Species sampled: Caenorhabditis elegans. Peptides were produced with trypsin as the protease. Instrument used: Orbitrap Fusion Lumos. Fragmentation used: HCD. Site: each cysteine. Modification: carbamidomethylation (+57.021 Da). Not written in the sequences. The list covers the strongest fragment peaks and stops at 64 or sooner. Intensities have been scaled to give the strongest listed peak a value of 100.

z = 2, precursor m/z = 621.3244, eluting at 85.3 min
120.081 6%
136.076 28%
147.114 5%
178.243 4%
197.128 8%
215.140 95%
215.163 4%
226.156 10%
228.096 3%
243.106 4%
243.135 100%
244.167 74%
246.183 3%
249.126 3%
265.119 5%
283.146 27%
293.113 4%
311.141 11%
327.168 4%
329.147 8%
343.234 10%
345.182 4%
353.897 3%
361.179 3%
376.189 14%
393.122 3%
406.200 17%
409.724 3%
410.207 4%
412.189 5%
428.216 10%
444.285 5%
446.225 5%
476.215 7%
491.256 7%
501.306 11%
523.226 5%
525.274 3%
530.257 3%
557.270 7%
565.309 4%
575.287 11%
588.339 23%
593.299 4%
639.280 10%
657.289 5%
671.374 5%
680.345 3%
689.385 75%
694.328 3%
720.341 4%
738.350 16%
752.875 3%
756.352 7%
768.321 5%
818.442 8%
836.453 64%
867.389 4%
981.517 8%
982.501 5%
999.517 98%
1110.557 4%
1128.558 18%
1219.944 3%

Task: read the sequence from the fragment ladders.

Precursor: m/z 621.3244; charge: 2+; neutral mass: 1240.634 Da.

The y series is read from the C-terminus and starts from water plus a proton (19.018):
y1 147.114: +128.096 = K
y2 244.167: +97.053 = P
y3 343.234: +99.067 = V
y4 444.285: +101.051 = T
y5 501.306: +57.021 = G
y6 588.339: +87.033 = S
y7 689.385: +101.046 = T
y8 836.453: +147.068 = F
y9 999.517: +163.064 = Y
y10 1128.558: +129.041 = E
Remainder from the last y ion to MH+: 113.08 = L/I

b ions, from the N-terminus, starting at a proton (1.007):
b2 243.135: +242.128 = a gap that could be E + L/I, or K + N
b3 406.200: +163.065 = Y

The matching peptide is LEYFTSGTVPK; 1240.634 Da is its calculated mass. These steps cannot tell L from I.

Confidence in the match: very strong
Assignments:
243.135	b2
999.517	y9
215.140	a2
689.385	y7
244.167	y2
836.453	y8
136.076	imm. Y
283.146	YF-28 internal
588.339	y6
1128.558	y10
406.200	b3
311.141	YF internal
501.306	y5
226.156	y2-18
343.234	y3
981.517	y9-18
818.442	y8-18
197.128	VP internal
491.256	y9-18^2
120.081	imm. F
671.374	y7-18
412.189	YFT internal
147.114	y1
265.119	EY-28 internal
982.501	y9-17
444.285	y4
1110.557	y10-18
293.113	EY internal
409.724	y8-18^2
249.126	FT internal